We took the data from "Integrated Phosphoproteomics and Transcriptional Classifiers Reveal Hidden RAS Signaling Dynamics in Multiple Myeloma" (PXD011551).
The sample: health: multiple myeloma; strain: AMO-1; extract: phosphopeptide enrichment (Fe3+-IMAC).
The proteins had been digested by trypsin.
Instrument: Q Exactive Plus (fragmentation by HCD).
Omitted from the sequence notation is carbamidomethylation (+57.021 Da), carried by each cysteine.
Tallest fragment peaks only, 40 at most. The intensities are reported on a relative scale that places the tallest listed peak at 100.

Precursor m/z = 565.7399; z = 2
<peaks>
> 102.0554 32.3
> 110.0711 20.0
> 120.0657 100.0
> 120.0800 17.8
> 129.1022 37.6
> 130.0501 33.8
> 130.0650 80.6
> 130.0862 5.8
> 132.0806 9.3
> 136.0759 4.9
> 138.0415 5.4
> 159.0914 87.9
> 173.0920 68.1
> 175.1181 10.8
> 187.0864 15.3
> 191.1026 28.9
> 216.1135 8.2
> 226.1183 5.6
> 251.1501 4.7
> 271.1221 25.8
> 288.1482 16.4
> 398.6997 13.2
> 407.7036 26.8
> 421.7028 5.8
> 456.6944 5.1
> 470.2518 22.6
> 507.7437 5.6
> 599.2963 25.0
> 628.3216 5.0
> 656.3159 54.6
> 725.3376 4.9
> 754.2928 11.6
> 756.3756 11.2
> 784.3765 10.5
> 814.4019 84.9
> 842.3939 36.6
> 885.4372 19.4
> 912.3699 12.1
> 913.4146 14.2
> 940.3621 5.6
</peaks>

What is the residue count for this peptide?
Number of residues: 9.

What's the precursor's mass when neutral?
Using (m/z − 1.00728) × 2, the mass is 1129.465 Da.

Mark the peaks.
- y1-H2O, 102.0554
- y1, 120.0657
- W immonium, 159.0914
- y2-H2O, 173.0920
- y2, 191.1026
- b2-NH3, 271.1221
- b2, 288.1482
- b7-H3PO4++, 421.7028
- b4-H3PO4, 470.2518
- b5-H3PO4, 599.2963
- b6-H3PO4, 656.3159
- b6, 754.2928
- b7-H3PO4, 842.3939
- b7, 940.3621

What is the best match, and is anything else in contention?
MRLS[+79.9663]EGWAT
Confidence: secure, 99%
Not ruled out: none

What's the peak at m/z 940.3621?
m/z 940.3621, ion b7, the first 7 residues (MRLSEGW), charge 1+.

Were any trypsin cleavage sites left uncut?
1 skipped, after R2.

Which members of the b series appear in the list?
b2, b6 and b7.

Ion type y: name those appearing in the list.
y1 and y2.